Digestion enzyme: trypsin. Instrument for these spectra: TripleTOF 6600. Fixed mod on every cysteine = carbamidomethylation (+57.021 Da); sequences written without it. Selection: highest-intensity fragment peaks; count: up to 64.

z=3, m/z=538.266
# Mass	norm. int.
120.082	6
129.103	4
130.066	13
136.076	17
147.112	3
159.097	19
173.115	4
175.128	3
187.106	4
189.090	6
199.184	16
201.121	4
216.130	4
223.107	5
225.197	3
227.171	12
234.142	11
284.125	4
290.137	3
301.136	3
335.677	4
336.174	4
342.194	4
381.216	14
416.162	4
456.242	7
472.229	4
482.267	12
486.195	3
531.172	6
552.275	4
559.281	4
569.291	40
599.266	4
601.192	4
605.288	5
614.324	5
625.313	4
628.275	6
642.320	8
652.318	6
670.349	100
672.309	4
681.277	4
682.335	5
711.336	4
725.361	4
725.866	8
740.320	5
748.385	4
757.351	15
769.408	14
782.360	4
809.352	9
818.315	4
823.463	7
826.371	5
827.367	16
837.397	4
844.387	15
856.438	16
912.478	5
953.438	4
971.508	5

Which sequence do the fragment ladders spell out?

The neutral mass of the precursor (m/z 538.266, 3+) is 1611.776 Da.

The y series is read from the C-terminus and starts from water plus a proton (19.018):
y1 147.112: +128.094 = K
y2 234.142: +87.030 = S
y3 381.216: +147.074 = F
y4 482.267: +101.051 = T
y5 569.291: +87.024 = S
y6 670.349: +101.058 = T
y7 769.408: +99.059 = V
y8 856.438: +87.030 = S
Interval from the last y ion to the full peptide (MH+): 756.35 = a gap, left open

Here is the b series, read from the N-terminus and starting from a proton (1.007):
b2 227.171: +226.164 = maybe L/I + L/I
b4 456.242: +229.071 = possibly D + N
b5 642.320: +186.078 = W
b6 757.351: +115.031 = D
b7 844.387: +87.036 = S

What the steps support is (226.164 Da)(229.071 Da)WDSVTSTFSK; they leave the rest open.

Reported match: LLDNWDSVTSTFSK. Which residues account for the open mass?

The gap of 226.164 is LL, calculated 226.168.
The gap of 229.071 is DN, calculated 229.070.
Peptide mass: 1611.778 Da (calculated).

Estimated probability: 0.99
Fragment annotation: immonium F 120.08, y_1-H2O 129.10, y_1 147.11, internal SV 187.11, a_2 199.18, internal VT 201.12, b_2 227.17, y_2 234.14, y_6²⁺ 335.68, y_3 381.22, b_4 456.24, y_4 482.27, y_5-NH3 552.28, y_5 569.29, a_5 614.32, b_5 642.32, y_6-H2O 652.32, y_6 670.35, b_6-NH3 740.32, b_6 757.35, y_7 769.41, b_7-H2O 826.37, b_7-NH3 827.37, b_7 844.39, y_8 856.44